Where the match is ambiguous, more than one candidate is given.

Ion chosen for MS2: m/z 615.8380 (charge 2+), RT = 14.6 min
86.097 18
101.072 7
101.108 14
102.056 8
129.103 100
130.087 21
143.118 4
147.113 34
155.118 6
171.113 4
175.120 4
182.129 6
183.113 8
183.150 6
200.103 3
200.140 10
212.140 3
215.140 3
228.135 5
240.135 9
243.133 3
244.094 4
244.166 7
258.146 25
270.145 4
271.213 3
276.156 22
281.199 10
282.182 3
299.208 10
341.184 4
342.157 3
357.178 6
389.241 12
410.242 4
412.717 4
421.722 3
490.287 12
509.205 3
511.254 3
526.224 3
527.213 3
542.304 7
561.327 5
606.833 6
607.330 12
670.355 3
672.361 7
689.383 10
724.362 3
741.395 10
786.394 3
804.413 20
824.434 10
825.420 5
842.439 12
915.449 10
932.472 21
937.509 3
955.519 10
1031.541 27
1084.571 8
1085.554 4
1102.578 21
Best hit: KAVQDQATLEK (99%)
Mods: none; Formula: C52H91N15O19; Precursor mass error: -0.1 ppm; Intensity explained: 89%; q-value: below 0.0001
Assigned peaks: y1-H2O at 129.103; y1 at 147.113; y9 at 1031.541; y2-H2O at 258.146; y2 at 276.156; y1-NH3 at 130.087; y10 at 1102.578; y8 at 932.472; y7 at 804.413; L/I immonium at 86.097; a1 at 101.108; y4 at 490.287; b8 at 842.439; y3 at 389.241; precursor-NH3^2 at 607.330; y6 at 689.383; b9 at 955.519; b3 at 299.208; b8-H2O at 824.434; b7 at 741.395; b2 at 200.140; y8-NH3 at 915.449; b3-H2O at 281.199; E immonium at 102.056; b10 at 1084.571; b2-NH3 at 183.113; y6-NH3 at 672.361; Q immonium at 101.072; b2-H2O at 182.129; precursor-H2O^2 at 606.833; b8-NH3 at 825.420; y5 at 561.327; internal-VQ at 228.135; b4-NH3 at 410.242; y10-NH3 at 1085.554; internal-AV at 171.113; internal-AV-CO at 143.118; b8-H2O^2 at 412.717; internal-QD at 244.094; a3 at 271.213; internal-QA at 200.103; b8^2 at 421.722; internal-TL at 215.140; b9-H2O at 937.509; b7-NH3 at 724.362; y7-H2O at 786.394; internal-LE at 243.133; b3-NH3 at 282.182; b6 at 670.355

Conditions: Species sampled: Fusarium graminearum. Digestion of the proteins employed trypsin. MS/MS acquired on Q Exactive.